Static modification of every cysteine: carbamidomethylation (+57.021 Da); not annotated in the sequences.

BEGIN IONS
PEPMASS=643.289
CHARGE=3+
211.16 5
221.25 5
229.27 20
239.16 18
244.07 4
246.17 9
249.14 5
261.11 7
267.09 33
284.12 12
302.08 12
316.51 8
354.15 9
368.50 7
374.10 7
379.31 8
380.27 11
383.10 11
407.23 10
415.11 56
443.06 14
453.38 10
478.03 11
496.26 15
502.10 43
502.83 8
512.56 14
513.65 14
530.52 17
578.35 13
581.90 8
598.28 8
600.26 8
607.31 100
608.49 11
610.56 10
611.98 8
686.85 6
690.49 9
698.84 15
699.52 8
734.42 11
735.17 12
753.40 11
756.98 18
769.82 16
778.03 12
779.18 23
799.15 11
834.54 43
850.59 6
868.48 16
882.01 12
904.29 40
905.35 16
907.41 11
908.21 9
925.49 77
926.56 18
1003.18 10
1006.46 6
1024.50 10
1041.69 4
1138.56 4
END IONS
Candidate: [+42.0106]-EAEAAGADFVGDTDYINK
Confidence: fairly confident, 85%
Modified residues: acetylation on the N-terminus
Chemical formula: C83H122N20O33
Monoisotopic mass: 1926.8483 Da
Bond coverage: 8 of 17
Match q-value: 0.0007
Observed mass: 1926.845 Da
Peak annotations: 244.07 = y2-NH3 | 261.11 = y2 | 354.15 = b3-H2O | 374.10 = y3 | 415.11 = a4 | 443.06 = b4 | 502.10 = b10^2 | 512.56 = y9^2 | 734.42 = y14-H2O^2 | 753.40 = y6 | 778.03 = b15^2 | 779.18 = y15^2 | 834.54 = b16^2 | 868.48 = y7 | 904.29 = b9 | 905.35 = b9 isotope | 907.41 = y8-H2O | 925.49 = y8 | 926.56 = y8 isotope | 1003.18 = b10 | 1006.46 = y9-H2O | 1024.50 = y9

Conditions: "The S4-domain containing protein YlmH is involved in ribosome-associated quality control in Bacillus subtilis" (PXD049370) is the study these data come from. The sample analysed here came from Bacillus subtilis subsp. subtilis str. 168. The sample: strain: 168; material: cells; medium: LB; extract: anti-FLAG affinity pull-down, in-gel tryptic digest. Protease for the digest: trypsin. Instrument: Q Exactive Plus. Fragment masses are of low resolution, good to about 0.5 m/z.